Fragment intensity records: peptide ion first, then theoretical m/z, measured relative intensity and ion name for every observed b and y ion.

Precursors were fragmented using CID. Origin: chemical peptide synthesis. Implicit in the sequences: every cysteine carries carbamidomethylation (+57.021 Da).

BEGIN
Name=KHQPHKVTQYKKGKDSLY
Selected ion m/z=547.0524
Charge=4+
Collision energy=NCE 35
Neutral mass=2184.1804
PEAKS
182.081 | 12.2 [y1+]
210.115 | 0.2 [b5+++]
246.140 | 0.1 [b4++]
252.814 | 0.1 [b6+++]
266.161 | 23.8 [b2+]
270.817 | 0.1 [y7+++]
285.836 | 0.4 [b7+++]
295.165 | 2.3 [y2+]
313.163 | 0.4 [y5++]
314.669 | 12.1 [b5++]
367.869 | 0.1 [y9+++]
378.717 | 10.0 [b6++]
382.197 | 1.5 [y3+]
394.220 | 4.3 [b3+]
405.721 | 17.7 [y7++]
416.560 | 0.4 [b10+++]
428.251 | 58.2 [b7++]
444.238 | 1.4 [y11+++]
459.258 | 10.2 [b11+++]
469.769 | 13.9 [y8++]
478.775 | 5.1 [b8++]
491.272 | 3.2 [b4+]
501.956 | 100.0 [b12+++]
519.959 | 36.9 [y13+++]
520.963 | 8.1 [b13+++]
551.301 | 1.6 [y9++]
563.662 | 4.5 [b14+++]
565.646 | 9.8 [y14+++]
602.004 | 7.4 [b15+++]
615.330 | 13.7 [y10++]
624.336 | 27.5 [b10++]
628.331 | 10.2 [b5+]
631.015 | 11.8 [b16+++]
640.683 | 16.2 [y16+++]
665.854 | 11.7 [y11++]
682.341 | 21.9 [y6+]
688.383 | 16.4 [b11++]
715.388 | 59.2 [y12++]
752.431 | 1.1 [b12++]
756.426 | 0.4 [b6+]
779.435 | 33.8 [y13++]
780.942 | 7.2 [b13++]
810.436 | 26.1 [y7+]
844.989 | 0.1 [b14++]
847.965 | 7.3 [y14++]
855.495 | 1.8 [b7+]
896.491 | 97.8 [y15++]
902.502 | 0.6 [b15++]
938.531 | 12.6 [y8+]
956.542 | 0.9 [b8+]
960.521 | 4.1 [y16++]
1084.601 | 0.2 [b9+]
1101.594 | 1.1 [y9+]
1247.664 | 0.1 [b10+]
1330.700 | 0.3 [y11+]
1429.769 | 0.2 [y12+]
1557.864 | 0.1 [y13+]
END

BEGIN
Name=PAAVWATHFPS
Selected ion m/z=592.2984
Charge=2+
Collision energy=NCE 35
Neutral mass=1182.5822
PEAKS
169.097 | 3.4 [b2+]
203.103 | 28.5 [y2+]
240.134 | 28.4 [b3+]
330.161 | 0.2 [y6++]
339.203 | 28.8 [b4+]
350.171 | 20.1 [y3+]
417.716 | 16.3 [b8++]
423.201 | 0.9 [y7++]
472.735 | 0.4 [y8++]
487.230 | 10.9 [y4+]
491.251 | 20.9 [b9++]
508.253 | 1.1 [y9++]
525.282 | 26.8 [b5+]
539.777 | 17.2 [b10++]
543.772 | 0.4 [y10++]
588.278 | 0.1 [y5+]
596.319 | 10.7 [b6+]
659.315 | 33.9 [y6+]
697.367 | 6.2 [b7+]
834.426 | 30.2 [b8+]
845.394 | 84.1 [y7+]
944.462 | 18.4 [y8+]
981.494 | 100.0 [b9+]
1015.500 | 27.3 [y9+]
1078.547 | 0.2 [b10+]
1086.537 | 5.1 [y10+]
END

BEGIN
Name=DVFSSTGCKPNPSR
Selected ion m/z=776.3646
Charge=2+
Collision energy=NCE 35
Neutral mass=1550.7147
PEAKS
262.151 | 0.6 [y2+]
359.204 | 13.0 [y3+]
362.171 | 4.8 [b3+]
429.716 | 0.6 [y7++]
449.203 | 6.2 [b4+]
458.227 | 1.8 [y8++]
473.247 | 4.8 [y4+]
491.719 | 0.7 [b9++]
508.751 | 4.9 [y9++]
536.235 | 0.9 [b5+]
540.245 | 1.3 [b10++]
552.267 | 13.1 [y10++]
570.299 | 100.0 [y5+]
595.783 | 33.2 [y11++]
597.266 | 1.8 [b11++]
637.283 | 2.3 [b6+]
669.317 | 54.2 [y12++]
689.309 | 1.7 [b13++]
694.304 | 1.8 [b7+]
698.394 | 23.5 [y6+]
718.851 | 45.1 [y13++]
854.335 | 3.9 [b8+]
858.425 | 14.9 [y7+]
915.447 | 43.2 [y8+]
982.430 | 3.5 [b9+]
1016.494 | 30.4 [y9+]
1079.483 | 2.3 [b10+]
1103.526 | 23.5 [y10+]
1190.558 | 22.3 [y11+]
1193.526 | 9.6 [b11+]
1290.578 | 0.5 [b12+]
1337.627 | 7.3 [y12+]
1377.610 | 4.4 [b13+]
END

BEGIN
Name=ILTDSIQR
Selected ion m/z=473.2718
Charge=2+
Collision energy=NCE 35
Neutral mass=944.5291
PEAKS
175.119 | 2.0 [y1+]
227.175 | 27.7 [b2+]
303.178 | 3.0 [y2+]
328.223 | 4.0 [b3+]
360.188 | 2.8 [y6++]
416.262 | 3.4 [y3+]
416.730 | 3.4 [y7++]
443.250 | 3.1 [b4+]
503.294 | 4.5 [y4+]
530.282 | 1.0 [b5+]
618.321 | 8.1 [y5+]
643.366 | 1.5 [b6+]
719.368 | 100.0 [y6+]
771.425 | 2.9 [b7+]
832.452 | 4.0 [y7+]
END

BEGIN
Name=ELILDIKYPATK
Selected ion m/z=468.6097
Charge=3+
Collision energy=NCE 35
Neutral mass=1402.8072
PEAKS
147.113 | 0.3 [y1+]
208.629 | 7.1 [y4++]
243.134 | 1.2 [b2+]
248.160 | 0.9 [y2+]
290.160 | 2.3 [y5++]
319.198 | 1.1 [y3+]
354.208 | 16.0 [y6++]
356.218 | 0.4 [b3+]
410.750 | 60.1 [y7++]
416.250 | 18.0 [y4+]
468.263 | 0.7 [y8++]
469.302 | 0.1 [b4+]
494.789 | 0.1 [b8++]
524.805 | 100.0 [y9++]
543.316 | 0.5 [b9++]
578.834 | 1.4 [b10++]
579.314 | 20.5 [y5+]
581.348 | 59.2 [y10++]
584.329 | 3.6 [b5+]
629.358 | 0.1 [b11++]
697.413 | 0.1 [b6+]
707.409 | 7.6 [y6+]
820.493 | 0.1 [y7+]
988.571 | 0.1 [b8+]
END

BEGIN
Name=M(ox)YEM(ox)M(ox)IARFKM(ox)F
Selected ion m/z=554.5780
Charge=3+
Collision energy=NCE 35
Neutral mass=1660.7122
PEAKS
166.086 | 11.8 [y1+]
221.112 | 0.4 [y3++]
311.106 | 16.6 [b2+]
313.122 | 10.7 [y2+]
372.697 | 8.8 [y5++]
408.215 | 16.1 [y6++]
440.149 | 13.4 [b3+]
441.217 | 13.5 [y3+]
464.757 | 12.6 [y7++]
538.275 | 21.3 [y8++]
587.184 | 2.2 [b4+]
588.285 | 4.1 [y4+]
611.793 | 61.0 [y9++]
675.306 | 14.9 [b10++]
676.314 | 100.0 [y10++]
734.219 | 3.1 [b5+]
744.386 | 2.4 [y5+]
748.824 | 20.7 [b11++]
757.846 | 28.3 [y11++]
815.423 | 4.6 [y6+]
847.303 | 1.8 [b6+]
918.341 | 0.8 [b7+]
1074.442 | 0.7 [b8+]
1075.543 | 1.0 [y8+]
1221.510 | 0.5 [b9+]
1222.578 | 0.4 [y9+]
1351.621 | 0.1 [y10+]
END

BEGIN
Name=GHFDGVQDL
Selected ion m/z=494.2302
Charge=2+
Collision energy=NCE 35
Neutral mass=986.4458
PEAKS
195.088 | 0.8 [b2+]
229.095 | 7.8 [b4++]
247.129 | 56.4 [y2+]
307.140 | 0.9 [b6++]
342.156 | 1.9 [b3+]
371.169 | 9.2 [b7++]
375.187 | 24.0 [y3+]
428.683 | 65.6 [b8++]
457.183 | 4.4 [b4+]
465.719 | 6.8 [y8++]
474.256 | 1.7 [y4+]
514.204 | 1.9 [b5+]
531.277 | 1.7 [y5+]
613.273 | 45.9 [b6+]
646.304 | 0.8 [y6+]
741.331 | 100.0 [b7+]
793.373 | 1.6 [y7+]
856.358 | 40.6 [b8+]
END

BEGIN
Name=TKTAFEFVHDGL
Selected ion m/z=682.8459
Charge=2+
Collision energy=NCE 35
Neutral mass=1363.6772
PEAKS
230.150 | 25.7 [b2+]
304.150 | 2.5 [y3+]
331.198 | 8.0 [b3+]
344.177 | 0.4 [y6++]
402.235 | 10.3 [b4+]
408.698 | 0.4 [y7++]
413.211 | 1.0 [b7++]
441.209 | 48.3 [y4+]
482.232 | 1.0 [y8++]
517.751 | 4.5 [y9++]
531.274 | 22.5 [b9++]
540.278 | 20.6 [y5+]
549.303 | 14.5 [b5+]
568.275 | 2.3 [y10++]
588.788 | 57.0 [b10++]
617.299 | 22.2 [b11++]
632.322 | 13.2 [y11++]
678.346 | 0.2 [b6+]
687.346 | 9.0 [y6+]
816.389 | 33.7 [y7+]
825.414 | 13.5 [b7+]
924.483 | 38.8 [b8+]
963.457 | 43.5 [y8+]
1034.494 | 44.3 [y9+]
1061.542 | 16.7 [b9+]
1135.542 | 100.0 [y10+]
1176.568 | 1.1 [b10+]
1233.590 | 0.5 [b11+]
1263.637 | 0.1 [y11+]
END

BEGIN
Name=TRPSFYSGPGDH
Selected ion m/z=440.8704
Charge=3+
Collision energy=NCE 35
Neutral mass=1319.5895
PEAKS
136.055 | 7.0 [y2++]
156.077 | 1.8 [y1+]
178.108 | 0.2 [b3++]
213.093 | 16.7 [y4++]
221.624 | 0.3 [b4++]
241.603 | 12.0 [y5++]
258.156 | 4.7 [b2+]
271.104 | 0.6 [y2+]
285.119 | 33.1 [y6++]
295.158 | 4.5 [b5++]
328.125 | 5.2 [y3+]
355.209 | 2.1 [b3+]
366.651 | 25.6 [y7++]
376.690 | 83.0 [b6++]
420.206 | 100.0 [b7++]
425.178 | 69.5 [y4+]
442.241 | 1.4 [b4+]
448.717 | 16.2 [b8++]
482.199 | 39.7 [y5+]
497.243 | 1.4 [b9++]
532.228 | 6.0 [y10++]
569.231 | 61.0 [y6+]
583.267 | 0.9 [b11++]
589.309 | 36.3 [b5+]
610.278 | 0.6 [y11++]
732.295 | 4.0 [y7+]
752.373 | 19.8 [b6+]
839.405 | 4.0 [b7+]
879.363 | 0.5 [y8+]
896.426 | 2.2 [b8+]
END

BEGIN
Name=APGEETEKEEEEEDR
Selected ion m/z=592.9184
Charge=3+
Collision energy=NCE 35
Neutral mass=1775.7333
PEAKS
169.097 | 0.5 [b2+]
175.119 | 3.1 [y1+]
210.098 | 0.2 [y3++]
226.119 | 3.0 [b3+]
290.146 | 7.2 [y2+]
339.140 | 3.0 [y5++]
355.161 | 5.4 [b4+]
403.662 | 2.2 [y6++]
419.188 | 5.4 [y3+]
468.183 | 3.7 [y7++]
484.204 | 12.6 [b5+]
486.219 | 15.7 [b9++]
532.231 | 11.9 [y8++]
548.231 | 19.4 [y4+]
550.741 | 40.3 [b10++]
585.251 | 13.8 [b6+]
596.752 | 1.4 [y9++]
615.262 | 3.0 [b11++]
647.276 | 15.9 [y10++]
677.274 | 14.5 [y5+]
679.783 | 6.5 [b12++]
711.797 | 14.9 [y11++]
714.294 | 7.4 [b7+]
744.305 | 9.0 [b13++]
776.318 | 19.1 [y12++]
801.818 | 13.5 [b14++]
804.829 | 100.0 [y13++]
806.316 | 19.9 [y6+]
842.389 | 3.5 [b8+]
853.355 | 21.7 [y14++]
935.359 | 4.2 [y7+]
971.432 | 0.8 [b9+]
1063.454 | 1.2 [y8+]
1100.474 | 0.2 [b10+]
1192.496 | 0.1 [y9+]
1293.544 | 0.2 [y10+]
1358.559 | 0.2 [b12+]
END

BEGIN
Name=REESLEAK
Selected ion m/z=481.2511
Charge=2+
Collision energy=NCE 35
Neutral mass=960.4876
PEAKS
147.113 | 6.8 [y1+]
218.150 | 38.2 [y2+]
274.158 | 0.3 [y5++]
286.151 | 1.0 [b2+]
308.158 | 1.0 [b5++]
338.679 | 1.7 [y6++]
347.193 | 3.0 [y3+]
403.201 | 14.2 [y7++]
408.198 | 3.6 [b7++]
415.194 | 5.0 [b3+]
460.277 | 14.6 [y4+]
547.309 | 6.6 [y5+]
615.310 | 14.8 [b5+]
676.351 | 0.9 [y6+]
744.352 | 100.0 [b6+]
805.394 | 2.5 [y7+]
815.389 | 28.0 [b7+]
END

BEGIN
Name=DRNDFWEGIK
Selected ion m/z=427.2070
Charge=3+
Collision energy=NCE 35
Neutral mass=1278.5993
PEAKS
136.571 | 1.7 [b2++]
147.113 | 4.1 [y1+]
159.113 | 5.1 [y3++]
193.593 | 0.3 [b3++]
223.634 | 2.1 [y4++]
251.106 | 3.9 [b4++]
260.197 | 3.8 [y2+]
272.135 | 2.8 [b2+]
316.674 | 51.6 [y5++]
317.218 | 51.6 [y3+]
324.640 | 41.2 [b5++]
386.178 | 4.2 [b3+]
390.208 | 4.6 [y6++]
417.680 | 94.5 [b6++]
446.261 | 43.4 [y4+]
482.201 | 17.0 [b7++]
501.205 | 26.6 [b4+]
504.743 | 1.1 [y8++]
510.712 | 10.2 [b8++]
567.254 | 12.3 [b9++]
582.793 | 1.5 [y9++]
632.340 | 100.0 [y5+]
648.274 | 29.3 [b5+]
779.409 | 1.7 [y6+]
834.353 | 2.4 [b6+]
1020.417 | 0.6 [b8+]
END

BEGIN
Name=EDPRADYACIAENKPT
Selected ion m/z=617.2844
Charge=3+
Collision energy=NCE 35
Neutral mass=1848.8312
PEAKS
217.118 | 20.3 [y2+]
230.132 | 0.1 [y4++]
245.077 | 2.1 [b2+]
294.653 | 0.3 [y5++]
330.172 | 4.4 [y6++]
342.130 | 0.1 [b3+]
345.213 | 7.4 [y3+]
386.714 | 8.9 [y7++]
424.183 | 1.2 [b7++]
459.256 | 28.7 [y4+]
459.701 | 28.7 [b8++]
466.729 | 17.6 [y8++]
498.231 | 1.0 [b4+]
502.247 | 3.2 [y9++]
539.717 | 25.5 [b9++]
569.268 | 0.7 [b5+]
588.299 | 50.2 [y5+]
596.259 | 86.9 [b10++]
631.777 | 19.7 [b11++]
641.293 | 5.6 [y11++]
659.336 | 91.7 [y6+]
684.295 | 2.6 [b6+]
696.298 | 21.7 [b12++]
753.320 | 10.7 [b13++]
754.862 | 5.2 [y13++]
772.420 | 24.1 [y7+]
803.388 | 18.0 [y14++]
817.367 | 100.0 [b14++]
847.358 | 4.1 [b7+]
918.395 | 10.7 [b8+]
932.451 | 5.5 [y8+]
1003.488 | 0.5 [y9+]
1078.426 | 9.2 [b9+]
1166.551 | 0.2 [y10+]
1191.510 | 3.1 [b10+]
1262.547 | 0.6 [b11+]
1391.590 | 0.5 [b12+]
1505.633 | 0.3 [b13+]
END

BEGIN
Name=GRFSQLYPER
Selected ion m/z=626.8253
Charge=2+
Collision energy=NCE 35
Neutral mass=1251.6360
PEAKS
175.119 | 2.3 [y1+]
214.130 | 5.9 [b2+]
304.162 | 2.7 [y2+]
339.184 | 1.6 [y5++]
345.190 | 2.8 [b6++]
361.198 | 2.1 [b3+]
401.214 | 51.1 [y3+]
403.214 | 1.2 [y6++]
426.722 | 0.8 [b7++]
448.230 | 4.1 [b4+]
475.248 | 0.5 [b8++]
520.264 | 0.9 [y8++]
564.278 | 45.0 [y4+]
576.289 | 10.7 [b5+]
598.315 | 8.3 [y9++]
677.362 | 25.4 [y5+]
689.373 | 21.6 [b6+]
805.420 | 12.2 [y6+]
852.436 | 100.0 [b7+]
892.452 | 28.4 [y7+]
949.489 | 1.9 [b8+]
1039.521 | 43.1 [y8+]
1078.532 | 81.8 [b9+]
END